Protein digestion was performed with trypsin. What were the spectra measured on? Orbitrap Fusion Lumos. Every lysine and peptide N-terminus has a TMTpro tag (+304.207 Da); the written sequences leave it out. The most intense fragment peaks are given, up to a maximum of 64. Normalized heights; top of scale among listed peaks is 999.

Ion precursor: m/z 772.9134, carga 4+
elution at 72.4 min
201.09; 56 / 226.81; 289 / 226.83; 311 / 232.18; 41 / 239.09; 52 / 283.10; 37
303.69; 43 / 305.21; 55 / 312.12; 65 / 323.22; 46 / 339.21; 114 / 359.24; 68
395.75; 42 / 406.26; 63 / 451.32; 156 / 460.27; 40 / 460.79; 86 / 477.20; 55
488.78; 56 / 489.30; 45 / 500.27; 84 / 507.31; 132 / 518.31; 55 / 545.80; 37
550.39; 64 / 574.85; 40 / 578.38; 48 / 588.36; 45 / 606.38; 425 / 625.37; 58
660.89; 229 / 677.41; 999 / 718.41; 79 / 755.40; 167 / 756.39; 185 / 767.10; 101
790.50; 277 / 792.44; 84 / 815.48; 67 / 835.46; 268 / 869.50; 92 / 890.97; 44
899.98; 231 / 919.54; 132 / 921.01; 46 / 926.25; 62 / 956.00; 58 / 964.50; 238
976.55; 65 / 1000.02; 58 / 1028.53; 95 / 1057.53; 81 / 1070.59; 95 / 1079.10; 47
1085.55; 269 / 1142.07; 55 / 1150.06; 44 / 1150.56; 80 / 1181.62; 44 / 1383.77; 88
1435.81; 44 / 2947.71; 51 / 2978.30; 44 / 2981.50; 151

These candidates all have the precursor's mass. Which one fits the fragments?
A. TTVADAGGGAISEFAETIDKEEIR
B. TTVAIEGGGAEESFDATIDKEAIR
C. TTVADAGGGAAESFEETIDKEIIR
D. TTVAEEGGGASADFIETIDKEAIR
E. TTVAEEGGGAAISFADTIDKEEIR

Choice B (TTVAIEGGGAEESFDATIDKEAIR). The b and y ion matches total 5 for A, 22 for B, 5 for C, 10 for D and 5 for E.

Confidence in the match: confident
Assignments:
mz,ion
359.24,y3
460.79,y5(2+)
518.31,y6(2+)
574.85,y7(2+)
625.37,y8(2+)
660.89,y9(2+)
1435.81,y10
718.41,y10(2+)
835.46,y12(2+)
899.98,y13(2+)
964.50,y14(2+)
1000.02,y15(2+)
1028.53,y16(2+)
1085.55,y18(2+)
1150.06,y19(2+)
406.26,b1
507.31,b2
606.38,b3
677.41,b4
790.50,b5
919.54,b6
976.55,b7
890.97,y13-H2O(2+)
489.30,b2-H2O
588.36,b3-H2O
578.38,a3
201.09,int(AE)
305.21,cleaved tag
1150.56,y19(2+)+i